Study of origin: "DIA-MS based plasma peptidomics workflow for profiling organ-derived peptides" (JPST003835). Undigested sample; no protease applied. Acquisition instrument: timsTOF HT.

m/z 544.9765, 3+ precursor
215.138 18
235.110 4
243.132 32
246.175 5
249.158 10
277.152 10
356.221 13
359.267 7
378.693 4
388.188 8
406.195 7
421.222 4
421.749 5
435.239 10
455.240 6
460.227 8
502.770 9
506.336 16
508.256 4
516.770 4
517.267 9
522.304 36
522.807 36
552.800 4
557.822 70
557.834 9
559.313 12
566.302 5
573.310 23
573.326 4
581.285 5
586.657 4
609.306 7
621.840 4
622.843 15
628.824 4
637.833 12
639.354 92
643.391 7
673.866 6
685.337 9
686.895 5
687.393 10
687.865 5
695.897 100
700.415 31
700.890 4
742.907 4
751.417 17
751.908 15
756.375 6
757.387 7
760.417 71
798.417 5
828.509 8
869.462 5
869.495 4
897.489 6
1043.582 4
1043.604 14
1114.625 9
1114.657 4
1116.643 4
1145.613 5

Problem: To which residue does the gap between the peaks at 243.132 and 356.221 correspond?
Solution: The spacing comes out at 113.089. That corresponds to leucine or isoleucine (L/I), residue mass 113.084.

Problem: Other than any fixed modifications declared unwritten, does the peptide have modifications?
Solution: No modifications to list.

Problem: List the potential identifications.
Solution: IELYAGGTKGHFLVK (secure, 99%)

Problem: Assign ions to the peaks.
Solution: a2 at 215.14, internal YA at 235.11, b2 at 243.13, b3 at 356.22, y3 at 359.27, internal ELY-18 at 388.19, internal ELY at 406.20, internal GHFL at 455.24, y4 at 506.34, y10^2+ at 522.30, y10^2+ 13C at 522.81, y11^2+ at 557.82, b12-18^2+ at 628.82, b12^2+ at 637.83, y12^2+ at 639.35, y5 at 643.39, y13-18^2+ at 686.90, y13-17^2+ at 687.39, y13^2+ at 695.90, y6 at 700.42, y14-18^2+ at 751.42, y14-17^2+ at 751.91, y14^2+ at 760.42, y7 at 828.51, y10 at 1043.60, y11 at 1114.63